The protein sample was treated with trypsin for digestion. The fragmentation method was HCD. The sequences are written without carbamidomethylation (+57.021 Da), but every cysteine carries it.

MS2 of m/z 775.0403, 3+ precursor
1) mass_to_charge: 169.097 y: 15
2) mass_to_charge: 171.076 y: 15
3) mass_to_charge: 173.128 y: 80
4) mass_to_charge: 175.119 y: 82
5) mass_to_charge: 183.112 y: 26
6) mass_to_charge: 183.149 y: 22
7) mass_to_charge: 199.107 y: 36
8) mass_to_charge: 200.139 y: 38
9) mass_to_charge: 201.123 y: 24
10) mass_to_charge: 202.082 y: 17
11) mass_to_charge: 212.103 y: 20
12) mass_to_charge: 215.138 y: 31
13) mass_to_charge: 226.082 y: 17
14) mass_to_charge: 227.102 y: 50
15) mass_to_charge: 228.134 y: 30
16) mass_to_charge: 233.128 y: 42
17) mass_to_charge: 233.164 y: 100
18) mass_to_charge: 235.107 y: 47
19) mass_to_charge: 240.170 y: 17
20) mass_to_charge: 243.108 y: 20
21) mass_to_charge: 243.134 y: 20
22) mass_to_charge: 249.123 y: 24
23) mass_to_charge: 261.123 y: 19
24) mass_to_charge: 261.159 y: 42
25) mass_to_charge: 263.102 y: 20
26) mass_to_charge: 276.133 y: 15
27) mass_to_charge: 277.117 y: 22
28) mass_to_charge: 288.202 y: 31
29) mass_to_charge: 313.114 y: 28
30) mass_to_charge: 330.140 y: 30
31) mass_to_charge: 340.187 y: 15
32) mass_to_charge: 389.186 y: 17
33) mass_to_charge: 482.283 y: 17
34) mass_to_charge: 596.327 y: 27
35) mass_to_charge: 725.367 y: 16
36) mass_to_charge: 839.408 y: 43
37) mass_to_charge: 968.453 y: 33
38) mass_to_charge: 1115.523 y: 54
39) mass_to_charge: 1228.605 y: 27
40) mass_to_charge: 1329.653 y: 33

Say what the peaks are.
[(175.119, "y1 +R"), (288.202, "y2 +I"), (482.283, "y4 +GH"), (596.327, "y5 +N"), (725.367, "y6 +E"), (839.408, "y7 +N"), (968.453, "y8 +E"), (1115.523, "y9 +F"), (1228.605, "y10 +L"), (1329.653, "y11 +T"), (261.159, "b2 +IF"), (233.128, "y4-NH3(2+)"), (233.164, "a2"), (202.082, "int(SN)"), (215.138, "int(TL)"), (243.108, "int(NQ)"), (249.123, "int(FE-CO)"), (276.133, "int(QF)"), (277.117, "int(FE)"), (330.140, "int(SNQ)")]

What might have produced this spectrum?
IFESNQFQTLFENENGHIR (prob. 0.99)